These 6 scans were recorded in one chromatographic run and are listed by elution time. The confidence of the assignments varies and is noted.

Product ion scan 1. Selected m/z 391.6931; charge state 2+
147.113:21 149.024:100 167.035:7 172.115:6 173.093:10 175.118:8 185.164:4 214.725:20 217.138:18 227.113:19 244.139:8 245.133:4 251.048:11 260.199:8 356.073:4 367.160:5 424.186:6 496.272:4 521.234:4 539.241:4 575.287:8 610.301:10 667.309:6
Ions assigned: y2 +GP 173.09; y6 539.24; b2 +SR 244.14; b6 610.30; b7 +G 667.31; y5-H2O 424.19; y6-H2O 521.23; b2-NH3 227.11; internal PPGD 367.16
What it could be:
1) SRPPGDGP [strong]
Mods: none
Precursor mass error: -0.3 ppm
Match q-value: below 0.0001
Species: Mycobacterium tuberculosis
Order not shown by the fragments: S1-R2, P3-D6

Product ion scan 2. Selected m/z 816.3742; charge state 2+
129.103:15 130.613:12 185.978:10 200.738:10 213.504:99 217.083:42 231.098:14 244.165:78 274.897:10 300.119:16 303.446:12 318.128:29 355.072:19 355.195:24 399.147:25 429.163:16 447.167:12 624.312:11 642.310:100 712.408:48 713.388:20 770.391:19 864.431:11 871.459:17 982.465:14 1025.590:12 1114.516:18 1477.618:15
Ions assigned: y2 +PK 244.17; y6 642.31; y7 +K 770.39; y8 +T 871.46; y10 +DQ 1114.52; b2 +TD 217.08; b3 +T 318.13; b4 +E 447.17; y1-H2O 129.10; y3-H2O 355.20; y9-NH3 982.47; b3-H2O 300.12; b4-H2O 429.16; internal TE 231.10; internal PGDE 399.15
What it could be:
1) TDTEADQTKPGDEPK [very strong]
Mods: none
Precursor mass error: +1.0 ppm
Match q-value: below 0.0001
Order not shown by the fragments: T1-D2, D6-Q7, P10-E13, P14-K15

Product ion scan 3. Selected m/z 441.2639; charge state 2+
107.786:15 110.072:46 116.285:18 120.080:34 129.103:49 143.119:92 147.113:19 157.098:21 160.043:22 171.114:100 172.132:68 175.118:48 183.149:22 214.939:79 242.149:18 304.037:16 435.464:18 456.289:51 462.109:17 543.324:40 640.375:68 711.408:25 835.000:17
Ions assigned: y1 +R 175.12; y4 +PAL 456.29; y5 +S 543.32; y6 +P 640.38; y7 +A 711.41; b2 +GI 171.11; b3 +A 242.15; a2 143.12
What it could be:
1) GIAPSPALR [very strong]
Mods: none
Precursor mass error: +0.2 ppm
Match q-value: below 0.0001
Species: Mycobacterium tuberculosis
Order not shown by the fragments: G1-I2, P6-L8

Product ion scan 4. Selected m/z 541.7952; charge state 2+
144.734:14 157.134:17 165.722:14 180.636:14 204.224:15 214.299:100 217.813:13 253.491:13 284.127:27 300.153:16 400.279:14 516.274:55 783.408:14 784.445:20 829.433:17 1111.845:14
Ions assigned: y5 516.27; b3 +LAD 300.15; a2 157.13; internal ADP 284.13
What it could be:
1) LADPAVPGTNK [weak]

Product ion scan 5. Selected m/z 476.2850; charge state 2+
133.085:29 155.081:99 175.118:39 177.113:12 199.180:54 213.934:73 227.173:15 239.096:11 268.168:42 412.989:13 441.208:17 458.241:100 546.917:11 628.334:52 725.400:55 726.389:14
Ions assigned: y1 +R 175.12; y4 +PAD 458.24; y6 +GL 628.33; y7 +P 725.40; b2 +LL 227.17; y4-NH3 441.21; a2 199.18; internal PG 155.08
What it could be:
1) LLPGLPADR [very strong]
Mods: none
Precursor mass error: +0.6 ppm
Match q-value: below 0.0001
Species: Mycobacterium tuberculosis
Order not shown by the fragments: G4-L5, P6-D8

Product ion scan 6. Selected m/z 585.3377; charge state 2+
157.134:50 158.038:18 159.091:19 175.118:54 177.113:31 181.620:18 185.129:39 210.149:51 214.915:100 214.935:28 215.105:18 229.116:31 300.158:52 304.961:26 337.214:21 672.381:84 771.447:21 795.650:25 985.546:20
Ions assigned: y1 +R 175.12; y5 672.38; y6 +V 771.45; y8 +DV 985.55; b2 +AL 185.13; b3 +D 300.16; a2 157.13; immonium W 159.09
What it could be:
1) ALDVVPTLWR [very strong]
Mods: none
Precursor mass error: +0.3 ppm
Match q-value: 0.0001
Species: Mycobacterium tuberculosis
Order not shown by the fragments: A1-L2, P6-W9

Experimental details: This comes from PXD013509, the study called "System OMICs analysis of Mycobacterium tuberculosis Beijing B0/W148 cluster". Organism of origin: Mycobacterium tuberculosis. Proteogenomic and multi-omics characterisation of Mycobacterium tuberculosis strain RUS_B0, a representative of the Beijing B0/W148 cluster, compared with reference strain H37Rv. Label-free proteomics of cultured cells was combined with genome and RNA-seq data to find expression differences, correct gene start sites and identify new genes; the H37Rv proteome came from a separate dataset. Sample conditions: material: cells; medium: Middlebrook 7H9 with OADC; extract: whole-cell lysate, in-gel trypsin digest. The digestion used trypsin. What were the spectra measured on? Q Exactive.